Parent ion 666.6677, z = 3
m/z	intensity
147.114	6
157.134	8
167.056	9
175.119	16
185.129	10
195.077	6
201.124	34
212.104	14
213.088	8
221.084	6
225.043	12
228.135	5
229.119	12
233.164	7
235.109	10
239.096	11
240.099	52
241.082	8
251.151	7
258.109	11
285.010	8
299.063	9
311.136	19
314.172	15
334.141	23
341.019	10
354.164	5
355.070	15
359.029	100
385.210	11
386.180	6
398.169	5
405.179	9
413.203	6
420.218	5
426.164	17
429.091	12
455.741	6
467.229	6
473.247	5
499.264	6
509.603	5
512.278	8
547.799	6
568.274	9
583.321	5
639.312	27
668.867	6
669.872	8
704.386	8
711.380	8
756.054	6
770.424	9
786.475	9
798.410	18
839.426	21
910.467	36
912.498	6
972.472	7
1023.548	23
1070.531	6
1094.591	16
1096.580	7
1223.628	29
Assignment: EQADFALEALAK(+72.02)ATYER
Confidence in the match: unlikely
Alternative assignments: EQADFAIEALAK(+72.02)ATYER (unlikely)
Neutral mass: 1996.981 Da
Explained peaks under the best match: int. AL-28 at 157.13 | y1 at 175.12 | int. AL at 185.13 | b2-18 at 240.10 | b2-17 at 241.08 | b2 at 258.11 | b3-18 at 311.14 | int. ALE at 314.17 | int. ADF at 334.14 | int. ALEA at 385.21 | int. ADFA at 405.18 | y6^2+ at 420.22 | b4-18 at 426.16 | y7^2+ at 455.74 | y3 at 467.23 | y8^2+ at 512.28 | y9^2+ at 547.80 | y4 at 568.27 | y5 at 639.31 | y11^2+ at 668.87 | y12^2+ at 704.39 | y6 at 839.43 | y7 at 910.47 | y8 at 1023.55 | b10-18 at 1070.53 | y9 at 1094.59 | y10 at 1223.63

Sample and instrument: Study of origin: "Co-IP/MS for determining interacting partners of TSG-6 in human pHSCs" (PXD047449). The sample was taken from Homo sapiens. The proteins underwent trypsin digestion. Precursors were fragmented using HCD; instrument: Orbitrap Fusion.